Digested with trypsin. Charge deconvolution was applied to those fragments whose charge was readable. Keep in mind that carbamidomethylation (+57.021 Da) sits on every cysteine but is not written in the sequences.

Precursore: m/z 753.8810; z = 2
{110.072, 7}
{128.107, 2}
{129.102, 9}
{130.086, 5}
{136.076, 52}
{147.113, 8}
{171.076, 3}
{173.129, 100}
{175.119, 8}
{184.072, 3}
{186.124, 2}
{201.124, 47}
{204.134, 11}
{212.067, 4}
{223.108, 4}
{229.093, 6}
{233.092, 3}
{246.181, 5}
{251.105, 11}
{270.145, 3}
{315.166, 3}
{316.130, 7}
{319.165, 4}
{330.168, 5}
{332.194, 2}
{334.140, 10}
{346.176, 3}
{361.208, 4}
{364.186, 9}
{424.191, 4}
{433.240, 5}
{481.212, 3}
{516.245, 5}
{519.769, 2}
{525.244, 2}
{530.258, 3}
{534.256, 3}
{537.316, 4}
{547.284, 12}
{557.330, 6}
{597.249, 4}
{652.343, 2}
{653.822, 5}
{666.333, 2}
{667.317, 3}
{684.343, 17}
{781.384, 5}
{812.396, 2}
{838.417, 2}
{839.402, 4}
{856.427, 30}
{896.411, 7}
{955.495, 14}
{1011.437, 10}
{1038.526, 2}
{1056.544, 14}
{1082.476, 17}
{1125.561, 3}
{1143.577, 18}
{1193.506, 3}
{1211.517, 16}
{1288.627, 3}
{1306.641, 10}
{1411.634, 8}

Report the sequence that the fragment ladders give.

The precursor at m/z 753.8810, charge 2+, has a neutral mass of 1505.747 Da.

y ions: C-terminus first, starting mass water plus a proton (19.018):
y1 147.113: +128.095 = K
y2 204.134: +57.021 = G
y3 332.194: +128.060 = Q
y4 433.240: +101.046 = T
y5 547.284: +114.044 = N
y6 684.343: +137.059 = H
y8 856.427: +172.084 = tentatively A + T, order unknown
y9 955.495: +99.068 = V
y10 1056.544: +101.049 = T
y11 1143.577: +87.033 = S
y12 1306.641: +163.064 = Y
MH+ minus the last y ion: 200.11 = tentatively L/I + S, or T + V, order unknown

b fragments, read from the N-terminus, starting with one proton (1.007):
b2 201.124: +200.117 = tentatively L/I + S, or T + V, order unknown
b3 364.186: +163.062 = Y

These steps get as far as [200.117 Da]YSTV[172.084 Da]HNTQGK, leaving the gaps open.

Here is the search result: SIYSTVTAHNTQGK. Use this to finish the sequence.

200.117: SI, 200.116 by calculation
172.084: TA, 172.085 by calculation
Its calculated mass is 1505.747 Da, and the precursor gives 1505.747.

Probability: 99%
Assigned peaks: 110.072 [Imm-H] | 129.102 [y1-H2O] | 130.086 [y1-NH3] | 136.076 [Imm-Y] | 147.113 [y1] | 173.129 [a2] | 186.124 [y2-H2O] | 201.124 [b2] | 204.134 [y2] | 223.108 [internal YS-CO] | 233.092 [internal YS-H2O] | 251.105 [internal YS] | 315.166 [y3-NH3] | 332.194 [y3] | 346.176 [b3-H2O] | 364.186 [b3] | 424.191 [internal TAHN] | 433.240 [y4] | 481.212 [internal HNTQ] | 519.769 [y10-H2O(2+)] | 530.258 [y5-NH3] | 534.256 [b5-H2O] | 547.284 [y5] | 653.822 [y12(2+)] | 666.333 [y6-H2O] | 667.317 [y6-NH3] | 684.343 [y6] | 838.417 [y8-H2O] | 839.402 [y8-NH3] | 856.427 [y8] | 955.495 [y9] | 1038.526 [y10-H2O] | 1056.544 [y10] | 1125.561 [y11-H2O] | 1143.577 [y11] | 1288.627 [y12-H2O] | 1306.641 [y12]